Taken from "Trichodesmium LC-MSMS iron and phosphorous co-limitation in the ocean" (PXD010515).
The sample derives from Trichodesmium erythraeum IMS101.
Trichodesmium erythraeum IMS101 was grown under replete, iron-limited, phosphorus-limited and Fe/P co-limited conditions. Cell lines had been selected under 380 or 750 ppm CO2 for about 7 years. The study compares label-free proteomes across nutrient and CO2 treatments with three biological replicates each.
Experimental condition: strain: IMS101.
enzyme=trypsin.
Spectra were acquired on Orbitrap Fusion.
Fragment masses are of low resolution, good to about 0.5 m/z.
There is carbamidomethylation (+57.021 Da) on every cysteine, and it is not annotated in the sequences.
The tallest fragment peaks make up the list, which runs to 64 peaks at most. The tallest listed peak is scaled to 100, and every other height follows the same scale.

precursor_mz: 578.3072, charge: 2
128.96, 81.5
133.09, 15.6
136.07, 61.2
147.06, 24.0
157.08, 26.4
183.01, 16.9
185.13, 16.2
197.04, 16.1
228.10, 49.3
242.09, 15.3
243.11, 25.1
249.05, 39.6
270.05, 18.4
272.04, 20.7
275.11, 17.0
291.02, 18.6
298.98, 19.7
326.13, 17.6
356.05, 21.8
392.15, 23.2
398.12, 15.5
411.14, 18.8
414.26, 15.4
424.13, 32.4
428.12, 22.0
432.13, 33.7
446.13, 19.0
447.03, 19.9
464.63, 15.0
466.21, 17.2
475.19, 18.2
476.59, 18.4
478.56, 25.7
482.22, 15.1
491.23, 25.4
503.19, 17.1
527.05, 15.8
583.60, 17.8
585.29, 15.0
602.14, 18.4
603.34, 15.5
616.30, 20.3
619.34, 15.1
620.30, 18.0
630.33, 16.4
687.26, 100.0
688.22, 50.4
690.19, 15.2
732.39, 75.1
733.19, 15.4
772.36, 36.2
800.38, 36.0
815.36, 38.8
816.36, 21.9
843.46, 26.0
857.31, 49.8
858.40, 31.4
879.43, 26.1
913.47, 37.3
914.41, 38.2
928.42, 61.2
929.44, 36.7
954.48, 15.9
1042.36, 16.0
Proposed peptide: YLM[Oxidation]LQVTGSK 99%
Mods: oxidation on M3
Calculated mass: 1154.6005 Da
Precursor mass error: -0.6 ppm
Bond coverage: 7 of 9
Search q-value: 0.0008
Source protein: Transketolase, central region (Tery_4645, Q10VV8)
Protein's organism: Trichodesmium erythraeum
Stretches of unproven order: Y1-L2, G8-S9
Peak labels:
y1-H2O: 128.96
y1: 147.06
a2: 249.05
y3: 291.02
y4: 392.15
b3: 424.13
y5: 491.23
y6: 619.34
y7: 732.39
y8: 879.43